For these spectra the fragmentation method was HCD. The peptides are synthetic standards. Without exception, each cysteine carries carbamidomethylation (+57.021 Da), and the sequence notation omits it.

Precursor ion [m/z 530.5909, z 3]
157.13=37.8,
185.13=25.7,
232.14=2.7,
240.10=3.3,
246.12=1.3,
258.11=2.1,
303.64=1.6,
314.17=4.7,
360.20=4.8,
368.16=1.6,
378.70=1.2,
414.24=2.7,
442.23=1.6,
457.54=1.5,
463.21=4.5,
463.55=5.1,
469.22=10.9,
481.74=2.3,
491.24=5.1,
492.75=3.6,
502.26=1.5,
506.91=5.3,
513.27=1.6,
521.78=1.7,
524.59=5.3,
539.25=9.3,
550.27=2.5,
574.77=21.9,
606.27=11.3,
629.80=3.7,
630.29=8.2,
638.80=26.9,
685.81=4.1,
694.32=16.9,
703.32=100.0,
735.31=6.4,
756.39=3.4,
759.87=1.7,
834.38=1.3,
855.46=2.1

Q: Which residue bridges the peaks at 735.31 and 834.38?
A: Gap 99.07: valine (V), residue mass 99.07.

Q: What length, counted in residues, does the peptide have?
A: A total of 14 residues.

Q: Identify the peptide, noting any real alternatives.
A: AIEQADKVEDMQGR - confident, 99%

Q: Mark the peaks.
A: y2 232.14, y3 360.20, y4 491.24, y4^2 246.12, y5 606.27, y5^2 303.64, y6 735.31, y6^2 368.16, y7 834.38, y8^2 481.74, y9^2 539.25, y10^2 574.77, y11^2 638.80, y12^2 703.32, y12^3 469.22, y13^2 759.87, y13^3 506.91, b2 185.13, b3 314.17, b4 442.23, b5 513.27, b7 756.39, b7^2 378.70, b8 855.46, b9^2 492.75, b10^2 550.27, y11-H2O^2 629.80, y11-NH3^2 630.29, y12-H2O^2 694.32, a2 157.13, a4 414.24, prec-H2O^3 524.59, internal-EQ-H2O 240.10, internal-EQ 258.11